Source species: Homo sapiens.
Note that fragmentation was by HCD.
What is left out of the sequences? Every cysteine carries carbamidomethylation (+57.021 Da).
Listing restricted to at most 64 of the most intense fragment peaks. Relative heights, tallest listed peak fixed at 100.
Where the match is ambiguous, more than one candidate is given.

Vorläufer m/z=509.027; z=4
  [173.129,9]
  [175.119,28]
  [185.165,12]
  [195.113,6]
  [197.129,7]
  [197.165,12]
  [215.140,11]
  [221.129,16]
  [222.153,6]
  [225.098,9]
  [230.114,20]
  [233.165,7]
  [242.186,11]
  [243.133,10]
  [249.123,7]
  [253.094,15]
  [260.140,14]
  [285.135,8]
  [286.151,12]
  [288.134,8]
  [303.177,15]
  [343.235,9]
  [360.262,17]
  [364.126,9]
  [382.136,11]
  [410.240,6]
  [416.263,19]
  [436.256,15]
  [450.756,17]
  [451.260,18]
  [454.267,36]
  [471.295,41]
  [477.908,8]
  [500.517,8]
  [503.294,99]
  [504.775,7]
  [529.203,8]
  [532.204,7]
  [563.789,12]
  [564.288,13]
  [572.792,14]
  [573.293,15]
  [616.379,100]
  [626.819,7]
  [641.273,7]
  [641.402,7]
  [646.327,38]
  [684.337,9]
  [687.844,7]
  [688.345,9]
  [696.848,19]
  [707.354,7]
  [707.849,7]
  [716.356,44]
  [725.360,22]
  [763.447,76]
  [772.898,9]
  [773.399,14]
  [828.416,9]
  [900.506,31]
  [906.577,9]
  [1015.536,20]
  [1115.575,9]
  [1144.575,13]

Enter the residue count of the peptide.
A total of 17 residues.

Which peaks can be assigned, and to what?
175.119 -> y1, 303.177 -> y2, 416.263 -> y3, 503.294 -> y4, 616.379 -> y5, 763.447 -> y6, 900.506 -> y7, 450.756 -> y7++, 1015.536 -> y8, 1144.575 -> y9, 572.792 -> y9++, 646.327 -> y10++, 696.848 -> y11++, 725.360 -> y12++, 564.288 -> y14+++, 242.186 -> b2, 343.235 -> b3, 471.295 -> b4, 641.402 -> b6, 286.151 -> y2-NH3, 563.789 -> y9-H2O++, 687.844 -> y11-H2O++, 716.356 -> y12-H2O++, 772.898 -> y13-H2O++, 454.267 -> b4-NH3, 436.256 -> b8-H2O++, 1115.575 -> b10-H2O, 626.819 -> b11-H2O++, 504.775 -> precursor-NH3++++, 197.129 -> internal LT-H2O, 215.140 -> internal LT, 221.129 -> internal TF-CO, 225.098 -> internal DH-CO, 230.114 -> internal TQ, 249.123 -> internal TF, 253.094 -> internal DH, 285.135 -> internal HF, 364.126 -> internal EDH-H2O, 382.136 -> internal EDH, 529.203 -> internal FEDH, 451.260 -> y7++ M+1, 573.293 -> y9++ M+1, 688.345 -> y11-H2O++ M+1, 773.399 -> y13-H2O++ M+1

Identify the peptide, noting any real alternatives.
1. KLTQLGTFEDHFLSLQR - high

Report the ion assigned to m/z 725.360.
The m/z 725.360 peak is y12++, meaning the last 12 residues (GTFEDHFLSLQR), charge 2+.